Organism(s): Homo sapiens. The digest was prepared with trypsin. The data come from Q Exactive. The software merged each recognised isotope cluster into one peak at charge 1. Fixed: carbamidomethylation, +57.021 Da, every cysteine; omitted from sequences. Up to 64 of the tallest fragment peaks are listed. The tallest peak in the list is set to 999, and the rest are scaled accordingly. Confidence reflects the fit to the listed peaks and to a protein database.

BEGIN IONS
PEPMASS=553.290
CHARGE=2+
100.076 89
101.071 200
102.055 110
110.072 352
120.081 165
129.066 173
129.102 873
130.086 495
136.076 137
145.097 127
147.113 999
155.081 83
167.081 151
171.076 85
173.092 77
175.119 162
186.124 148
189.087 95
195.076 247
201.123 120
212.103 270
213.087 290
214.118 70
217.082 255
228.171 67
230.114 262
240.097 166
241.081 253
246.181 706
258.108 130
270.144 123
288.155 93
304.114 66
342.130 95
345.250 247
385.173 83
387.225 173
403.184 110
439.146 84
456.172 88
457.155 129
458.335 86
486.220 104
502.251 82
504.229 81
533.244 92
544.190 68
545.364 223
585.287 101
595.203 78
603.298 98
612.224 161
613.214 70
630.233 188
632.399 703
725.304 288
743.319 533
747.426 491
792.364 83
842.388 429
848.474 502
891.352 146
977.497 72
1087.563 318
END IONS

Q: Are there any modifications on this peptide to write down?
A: No, none.

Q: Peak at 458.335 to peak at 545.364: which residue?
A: The spacing comes out at 87.029. That corresponds to serine (S), residue mass 87.032.

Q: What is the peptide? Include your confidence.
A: QETDSSLVVK (prob. 99%)

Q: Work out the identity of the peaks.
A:
147.113 → y(1)
246.181 → y(2)
345.250 → y(3)
458.335 → y(4)
545.364 → y(5)
632.399 → y(6)
747.426 → y(7)
848.474 → y(8)
258.108 → b(2)
129.102 → y(1)-H2O
130.086 → y(1)-NH3
228.171 → y(2)-H2O
240.097 → b(2)-H2O
241.081 → b(2)-NH3
342.130 → b(3)-NH3
456.172 → b(4)-H2O
457.155 → b(4)-NH3
544.190 → b(5)-NH3
630.233 → b(6)-H2O
743.319 → b(7)-H2O
842.388 → b(8)-H2O
101.071 → a(1)
230.114 → a(2)
189.087 → TD-CO internal
201.123 → SL internal
217.082 → TD internal
270.144 → SSL-H2O internal
288.155 → SSL internal
304.114 → TDS internal
387.225 → SSLV internal
403.184 → DSSL internal
102.055 → immonium E

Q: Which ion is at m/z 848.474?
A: The identity of the m/z 848.474 peak is y(8): the last 8 residues (TDSSLVVK), charge 1+.

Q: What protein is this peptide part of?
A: Box C/D snoRNA protein 1 (ZNHIT6, Q9NWK9), residues 119 to 128.

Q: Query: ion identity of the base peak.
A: Peak at m/z 147.113, assigned y(1): the last residue (K), charge 1+.